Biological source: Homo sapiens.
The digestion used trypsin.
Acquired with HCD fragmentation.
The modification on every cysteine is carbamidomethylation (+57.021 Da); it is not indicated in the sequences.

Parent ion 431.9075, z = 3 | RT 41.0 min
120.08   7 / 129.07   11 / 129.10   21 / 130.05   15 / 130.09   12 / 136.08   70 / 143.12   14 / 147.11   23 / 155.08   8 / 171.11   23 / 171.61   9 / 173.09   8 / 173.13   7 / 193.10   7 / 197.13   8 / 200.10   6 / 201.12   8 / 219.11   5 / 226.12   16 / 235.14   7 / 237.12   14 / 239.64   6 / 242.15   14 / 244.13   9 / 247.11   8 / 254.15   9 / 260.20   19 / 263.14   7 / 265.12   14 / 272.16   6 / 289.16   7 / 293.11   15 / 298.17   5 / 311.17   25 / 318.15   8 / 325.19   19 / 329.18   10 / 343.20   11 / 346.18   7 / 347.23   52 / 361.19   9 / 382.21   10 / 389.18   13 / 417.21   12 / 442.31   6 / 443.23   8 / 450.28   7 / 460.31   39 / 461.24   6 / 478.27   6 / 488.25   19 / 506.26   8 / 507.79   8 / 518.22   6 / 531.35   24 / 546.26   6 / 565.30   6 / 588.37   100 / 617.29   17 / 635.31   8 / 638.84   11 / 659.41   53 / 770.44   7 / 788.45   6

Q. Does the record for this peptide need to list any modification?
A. No modifications to list.

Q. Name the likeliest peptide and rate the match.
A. VAATYEAGALSLK
Match confidence: confident, 99%

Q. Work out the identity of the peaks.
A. int. AG at 129.07, y1-H2O at 129.10, y1-NH3 at 130.09, immonium Y at 136.08, a2 at 143.12, y1 at 147.11, int. AT-H2O at 155.08, b2 at 171.11, int. AT at 173.09, int. LS-CO at 173.13, int. AGA at 200.10, int. LS at 201.12, int. AAT-H2O at 226.12, int. TY-CO at 237.12, b3 at 242.15, int. AAT at 244.13, int. TY-H2O at 247.11, int. ALS-H2O at 254.15, y2 at 260.20, int. TY at 265.12, int. ALS at 272.16, int. YE at 293.11, b4-H2O at 325.19, int. GALS at 329.18, b4 at 343.20, y3 at 347.23, y4 at 460.31, a5 at 478.27, b5-H2O at 488.25, b5 at 506.26, y5 at 531.35, y6 at 588.37, b6-H2O at 617.29, b6 at 635.31, y7 at 659.41, y8-H2O at 770.44, y8 at 788.45

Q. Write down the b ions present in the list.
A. b2, b3, b4, b5 and b6.

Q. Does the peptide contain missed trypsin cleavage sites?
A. No missed cleavages.